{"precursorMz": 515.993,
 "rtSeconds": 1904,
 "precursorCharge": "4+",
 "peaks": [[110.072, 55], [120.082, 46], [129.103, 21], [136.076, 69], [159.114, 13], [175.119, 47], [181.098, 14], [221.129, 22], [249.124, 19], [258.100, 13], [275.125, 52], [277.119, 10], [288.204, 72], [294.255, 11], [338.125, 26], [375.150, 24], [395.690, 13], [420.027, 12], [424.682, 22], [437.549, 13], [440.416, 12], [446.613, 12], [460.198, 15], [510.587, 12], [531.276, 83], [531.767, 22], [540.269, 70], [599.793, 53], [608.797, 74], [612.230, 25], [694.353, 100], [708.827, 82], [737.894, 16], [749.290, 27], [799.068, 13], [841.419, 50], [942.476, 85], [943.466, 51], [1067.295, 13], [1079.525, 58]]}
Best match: [+42.0106]-DMEKIWHHTFYNELR
Estimated confidence: 90%
Calculated mass: 2059.9574 Da
Precursor neutral mass: 2059.943 Da
Interpreted peaks: y1 at 175.119, y2 at 288.204, y5 at 694.353, y6 at 841.419, y7 at 942.476, y8 at 1079.525, y8²⁺ at 540.269, y9²⁺ at 608.797, y9-H2O²⁺ at 599.793, y14-H2O²⁺ at 943.466, TF-CO internal at 221.129, TF internal at 249.124, HH internal at 275.125, immonium H at 110.072, immonium F at 120.082, immonium Y at 136.076

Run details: Species: Homo sapiens. Note that fragmentation was by HCD.